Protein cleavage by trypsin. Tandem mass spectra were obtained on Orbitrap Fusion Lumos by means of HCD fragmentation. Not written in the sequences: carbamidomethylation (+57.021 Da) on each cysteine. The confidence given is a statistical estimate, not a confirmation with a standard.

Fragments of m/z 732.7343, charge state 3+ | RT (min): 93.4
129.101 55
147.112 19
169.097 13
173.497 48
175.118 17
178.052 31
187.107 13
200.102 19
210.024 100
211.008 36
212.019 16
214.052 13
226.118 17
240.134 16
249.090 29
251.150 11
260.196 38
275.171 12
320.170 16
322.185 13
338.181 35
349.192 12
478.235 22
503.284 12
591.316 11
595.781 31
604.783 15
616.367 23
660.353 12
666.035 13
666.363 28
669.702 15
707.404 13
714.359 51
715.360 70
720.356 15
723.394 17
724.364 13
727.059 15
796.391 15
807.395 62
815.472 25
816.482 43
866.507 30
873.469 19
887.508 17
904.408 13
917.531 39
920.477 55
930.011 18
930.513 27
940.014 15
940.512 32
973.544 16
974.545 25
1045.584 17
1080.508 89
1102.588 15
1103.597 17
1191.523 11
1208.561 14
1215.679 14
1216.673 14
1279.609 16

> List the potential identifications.
VTHLTEDLNKQTTVIQDLK
How sure: near certain, 99%
Close rivals: none close

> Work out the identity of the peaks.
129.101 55 y(1)-H2O
147.112 19 y(1)
169.097 13 ?
173.497 48 ?
175.118 17 ?
178.052 31 ?
187.107 13 ?
200.102 19 ?
210.024 100 ?
211.008 36 ?
212.019 16 ?
214.052 13 ?
226.118 17 ?
240.134 16 ?
249.090 29 ?
251.150 11 ?
260.196 38 y(2)
275.171 12 ?
320.170 16 b(3)-H2O
322.185 13 ?
338.181 35 b(3)
349.192 12 ?
478.235 22 ?
503.284 12 y(4)
591.316 11 ?
595.781 31 ?
604.783 15 ?
616.367 23 y(5)
660.353 12 ?
666.035 13 ?
666.363 28 ?
669.702 15 ?
707.404 13 ?
714.359 51 ?
715.360 70 ?
720.356 15 ?
723.394 17 ?
724.364 13 ?
727.059 15 precursor-NH3+++
796.391 15 b(7)
807.395 62 ?
815.472 25 ?
816.482 43 y(7)
866.507 30 ?
873.469 19 y(15)++
887.508 17 ?
904.408 13 ?
917.531 39 y(8)
920.477 55 ?
930.011 18 y(16)++
930.513 27 y(16)++ iso1
940.014 15 ?
940.512 32 ?
973.544 16 ?
974.545 25 ?
1045.584 17 y(9)
1080.508 89 ?
1102.588 15 ?
1103.597 17 ?
1191.523 11 ?
1208.561 14 ?
1215.679 14 ?
1216.673 14 ?
1279.609 16 ?
Probably co-isolated: VSAQCLSEIEMAK/2 at m/z 733.36, with b(2) 187.11, y(3) 349.19, y(4) 478.24, y(5) 591.32, y(6) 720.36, y(7) 807.40, y(8) 920.48, y(9) 1080.51, y(10) 1208.56, y(11) 1279.61